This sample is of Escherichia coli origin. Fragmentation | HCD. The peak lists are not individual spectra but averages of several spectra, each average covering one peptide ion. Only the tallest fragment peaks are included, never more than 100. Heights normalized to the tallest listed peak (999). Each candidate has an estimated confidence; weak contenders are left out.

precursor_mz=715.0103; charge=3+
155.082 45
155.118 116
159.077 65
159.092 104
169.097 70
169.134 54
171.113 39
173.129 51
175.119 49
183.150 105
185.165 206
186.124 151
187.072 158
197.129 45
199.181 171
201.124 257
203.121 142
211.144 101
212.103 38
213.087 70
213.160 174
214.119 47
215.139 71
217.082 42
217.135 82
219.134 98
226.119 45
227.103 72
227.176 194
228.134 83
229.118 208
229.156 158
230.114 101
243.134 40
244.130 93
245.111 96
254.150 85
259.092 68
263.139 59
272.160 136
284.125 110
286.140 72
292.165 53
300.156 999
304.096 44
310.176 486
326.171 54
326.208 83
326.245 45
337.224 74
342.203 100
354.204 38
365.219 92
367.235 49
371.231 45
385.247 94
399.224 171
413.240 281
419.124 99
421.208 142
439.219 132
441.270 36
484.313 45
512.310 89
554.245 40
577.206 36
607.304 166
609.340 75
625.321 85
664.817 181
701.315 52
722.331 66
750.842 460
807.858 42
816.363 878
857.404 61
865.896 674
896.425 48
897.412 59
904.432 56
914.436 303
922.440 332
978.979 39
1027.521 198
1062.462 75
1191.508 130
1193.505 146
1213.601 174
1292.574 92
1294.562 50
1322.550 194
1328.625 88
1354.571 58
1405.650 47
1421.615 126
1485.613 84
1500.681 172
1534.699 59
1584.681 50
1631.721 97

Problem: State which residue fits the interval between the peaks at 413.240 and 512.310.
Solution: Difference 99.070, in line with valine (V) (residue mass 99.068).

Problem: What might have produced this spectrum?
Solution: ADILVMGDDWLGRFDEYK 99%

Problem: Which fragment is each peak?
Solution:
* 310.176 = y2
* 439.219 = y3
* 554.245 = y4
* 701.315 = y5
* 914.436 = y7
* 1027.521 = y8
* 1213.601 = y9
* 607.304 = y9++
* 1328.625 = y10
* 664.817 = y10++
* 722.331 = y11++
* 1500.681 = y12
* 750.842 = y12++
* 1631.721 = y13
* 816.363 = y13++
* 865.896 = y14++
* 922.440 = y15++
* 978.979 = y16++
* 187.072 = b2
* 300.156 = b3
* 413.240 = b4
* 512.310 = b5
* 292.165 = y2-H2O
* 421.208 = y3-H2O
* 896.425 = y7-H2O
* 897.412 = y7-NH3
* 159.077 = a2
* 272.160 = a3
* 385.247 = a4
* 484.313 = a5
* 171.113 = LG internal
* 185.165 = LV-CO internal
* 199.181 = IL-CO internal
* 201.124 = DI-CO internal
* 213.160 = LV internal
* 227.176 = IL internal
* 229.118 = DI internal
* 304.096 = MGD internal
* 326.245 = ILV internal
* 342.203 = DIL internal
* 419.124 = MGDD internal
* 441.270 = DILV internal
* 159.092 = W immonium

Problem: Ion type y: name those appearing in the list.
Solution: y2, y3, y4, y5, y7, y8, y9, y10, y11, y12, y13, y14, y15 and y16.

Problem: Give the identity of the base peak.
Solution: m/z: 300.156 | Ion: b3 | Description: the first 3 residues (ADI), charge 1+

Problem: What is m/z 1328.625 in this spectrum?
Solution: m/z 1328.625 represents y10, namely the last 10 residues (DWLGRFDEYK), charge 1+.